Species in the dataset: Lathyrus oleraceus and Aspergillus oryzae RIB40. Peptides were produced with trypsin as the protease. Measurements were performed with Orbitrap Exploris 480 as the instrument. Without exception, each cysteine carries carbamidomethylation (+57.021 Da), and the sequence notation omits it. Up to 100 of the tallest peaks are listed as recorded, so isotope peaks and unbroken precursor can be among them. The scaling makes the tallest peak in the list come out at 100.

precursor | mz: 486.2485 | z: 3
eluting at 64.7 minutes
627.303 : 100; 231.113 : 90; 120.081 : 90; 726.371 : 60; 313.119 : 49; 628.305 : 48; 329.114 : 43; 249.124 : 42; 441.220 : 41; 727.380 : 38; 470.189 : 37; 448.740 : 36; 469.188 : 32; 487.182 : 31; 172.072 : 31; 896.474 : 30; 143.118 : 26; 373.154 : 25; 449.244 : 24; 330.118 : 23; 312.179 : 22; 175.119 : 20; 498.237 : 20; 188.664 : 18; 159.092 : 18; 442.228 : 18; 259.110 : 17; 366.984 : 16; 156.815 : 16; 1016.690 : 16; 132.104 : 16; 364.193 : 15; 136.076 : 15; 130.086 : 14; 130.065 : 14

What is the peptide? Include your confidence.
EFNGLGLVWEHR
How sure: very strong, 99%

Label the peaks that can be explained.
120.081 = imm F; 159.092 = imm W; 172.072 = internal NG; 175.119 = y1; 249.124 = a2; 259.110 = b2-H2O; 312.179 = y2; 373.154 = b3-H2O; 441.220 = y3; 448.740 = y7^2; 449.244 = y7^2 M+1; 627.303 = y4; 628.305 = y4 M+1; 726.371 = y5; 727.380 = y5 M+1; 896.474 = y7

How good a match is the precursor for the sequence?
That is an error of -1.5 ppm, since the calculated m/z is 486.2492.

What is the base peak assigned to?
The signal at m/z 627.303 is annotated y4: the last 4 residues (WEHR), charge 1+.

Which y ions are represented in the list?
y1, y2, y3, y4, y5 and y7.

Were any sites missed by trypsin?
None present.